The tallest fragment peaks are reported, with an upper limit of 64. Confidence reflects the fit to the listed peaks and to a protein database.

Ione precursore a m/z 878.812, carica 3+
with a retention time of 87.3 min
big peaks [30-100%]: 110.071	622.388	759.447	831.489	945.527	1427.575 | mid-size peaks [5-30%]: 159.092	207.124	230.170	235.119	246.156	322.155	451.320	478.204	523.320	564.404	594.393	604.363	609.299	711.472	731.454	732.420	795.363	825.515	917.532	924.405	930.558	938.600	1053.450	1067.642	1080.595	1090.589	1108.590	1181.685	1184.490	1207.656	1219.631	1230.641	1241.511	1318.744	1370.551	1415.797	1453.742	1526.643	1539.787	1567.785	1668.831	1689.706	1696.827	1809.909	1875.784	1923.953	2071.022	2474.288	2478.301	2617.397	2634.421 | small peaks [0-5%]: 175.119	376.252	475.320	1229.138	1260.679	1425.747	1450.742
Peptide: [TMTpro]-GLEQVVC[Carbamidomethyl]EPHNEINFLK[TMTpro]
Match confidence: confident, 99%
Mods: a TMTpro tag on the N-terminus, carbamidomethylation on C7 and a TMTpro tag on K17; Elemental formula: C105[13C]14H190N26[15N]4O34S; Matched intensity: 42%; Backbone bonds with an ion: 15 of 16; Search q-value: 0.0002; Residues the ladder does not order: G1-L2
Peak labels: 110.071: H immonium; 831.489: b5; 2634.421: prec; 732.420: b4; 1219.631: b8; 1696.827: b12; 930.558: b6; 1415.797: y9; 825.515: y4; 451.320: y1; 564.404: y2; 1181.685: y7; 1567.785: b11; 938.600: y5; 711.472: y3; 1453.742: b10; 1090.589: b7; 1318.744: y8; 604.363: b3; 1923.953: b14; 2071.022: b15; 1067.642: y6; 1809.909: b13; 1668.831: a12; 1539.787: a11; 478.204: internal-EPHN; 475.320: b2; 1425.747: a10
Apparently also in the isolation window: [TMTpro]-AFVHWYVGEGMEEGEFSEAR, 3+, precursor 878.75. Ions: 175.119: y1; 246.156: y2; 523.320: b2; 609.299: y5; 622.388: b3; 759.447: b4; 795.363: y7; 924.405: y8; 945.527: b5; 1053.450: y9; 1108.590: b6; 1184.490: y10; 1207.656: b7; 1241.511: y11; 1370.551: y12; 1427.575: y13; 1450.742: b10; 1526.643: y14; 1689.706: y15; 1875.784: y16

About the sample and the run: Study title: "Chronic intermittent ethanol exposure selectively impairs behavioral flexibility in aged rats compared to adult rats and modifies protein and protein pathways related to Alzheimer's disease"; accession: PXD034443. The sample was obtained from Rattus norvegicus. Peptides were generated by digestion with trypsin. Measured on Q Exactive HF.